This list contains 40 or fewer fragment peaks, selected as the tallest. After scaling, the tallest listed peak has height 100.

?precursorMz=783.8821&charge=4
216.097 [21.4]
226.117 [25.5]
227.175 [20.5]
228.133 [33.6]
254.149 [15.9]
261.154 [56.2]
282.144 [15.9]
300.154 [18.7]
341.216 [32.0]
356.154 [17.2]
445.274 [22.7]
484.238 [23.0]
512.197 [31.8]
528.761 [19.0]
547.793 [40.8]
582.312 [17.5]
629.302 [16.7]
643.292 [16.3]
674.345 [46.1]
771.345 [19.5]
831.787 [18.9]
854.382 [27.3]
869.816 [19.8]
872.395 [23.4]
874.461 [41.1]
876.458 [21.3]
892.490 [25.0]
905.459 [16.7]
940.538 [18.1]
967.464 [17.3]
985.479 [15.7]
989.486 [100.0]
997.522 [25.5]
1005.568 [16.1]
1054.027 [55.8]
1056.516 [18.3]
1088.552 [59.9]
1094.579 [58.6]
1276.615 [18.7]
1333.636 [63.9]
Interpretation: EAVDDLGATLAEAASASGAVGGMVDSINDAINK
How sure: 0.90
Modified residues: none | Monoisotopic mass: 3131.4929 Da | Precursor mass error: +2.1 ppm | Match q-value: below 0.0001 | Stretches of unproven order: E1-V3, D4-L6, G7-A8, E12-V20, G22-M23, S26-I27, N28-D29, A30-I31, N32-K33
Peak identities: 261.154 y2; 445.274 y4; 674.345 y6; 874.461 y8; 989.486 y9; 1088.552 y10; 1276.615 y12; 1333.636 y13; 300.154 b3; 643.292 b6; 771.345 b8; 872.395 b9; 985.479 b10; 1056.516 b11; 282.144 b3-H2O; 512.197 b5-H2O; 854.382 b9-H2O; 967.464 b10-H2O; 216.097 ASG internal; 228.133 IN internal

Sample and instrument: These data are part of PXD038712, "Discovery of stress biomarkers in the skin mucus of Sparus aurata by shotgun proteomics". The sample was obtained from Sparus aurata. Experimental condition: material: skin mucus; treatment: hypoxia. Enzymatic digestion was performed using trypsin. Acquisition was done on Q Exactive.